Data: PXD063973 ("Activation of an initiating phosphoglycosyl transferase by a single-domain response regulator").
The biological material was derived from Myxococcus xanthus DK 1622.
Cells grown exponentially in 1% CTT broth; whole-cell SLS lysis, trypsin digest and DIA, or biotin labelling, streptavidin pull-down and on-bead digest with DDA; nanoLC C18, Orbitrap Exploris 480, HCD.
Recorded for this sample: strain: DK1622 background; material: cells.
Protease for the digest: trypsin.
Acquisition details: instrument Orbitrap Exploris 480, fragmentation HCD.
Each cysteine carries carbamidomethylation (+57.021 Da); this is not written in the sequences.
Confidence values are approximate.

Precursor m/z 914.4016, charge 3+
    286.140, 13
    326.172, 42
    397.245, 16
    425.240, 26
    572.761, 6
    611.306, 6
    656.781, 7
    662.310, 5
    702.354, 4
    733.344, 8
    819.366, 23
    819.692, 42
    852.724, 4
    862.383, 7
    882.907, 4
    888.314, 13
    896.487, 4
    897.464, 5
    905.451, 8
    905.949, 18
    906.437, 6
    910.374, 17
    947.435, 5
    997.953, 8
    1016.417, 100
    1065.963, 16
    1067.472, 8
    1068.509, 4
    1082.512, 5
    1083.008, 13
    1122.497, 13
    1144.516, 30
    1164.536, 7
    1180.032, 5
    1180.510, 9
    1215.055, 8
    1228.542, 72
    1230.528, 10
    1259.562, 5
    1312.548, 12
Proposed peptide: DAVPDLVPDCREDDPNAEAAQQCR (0.90)
Modifications: only the fixed ones; Chemical formula: C109H173N35O44S2; Explained intensity: 61%; Backbone bonds with an ion: 10 of 23; Neutral mass: 2740.183 Da
Peaks accounted for: 286.140: b3; 326.172: internal PDL; 425.240: internal VPDL; 572.761: y10++; 611.306: b6; 662.310: y5; 733.344: y6; 862.383: y7; 910.374: y15++; 1016.417: y17++; 1065.963: y18++; 1067.472: b20-NH3++; 1122.497: y19++; 1144.516: y10; 1228.542: y21++; 1259.562: y11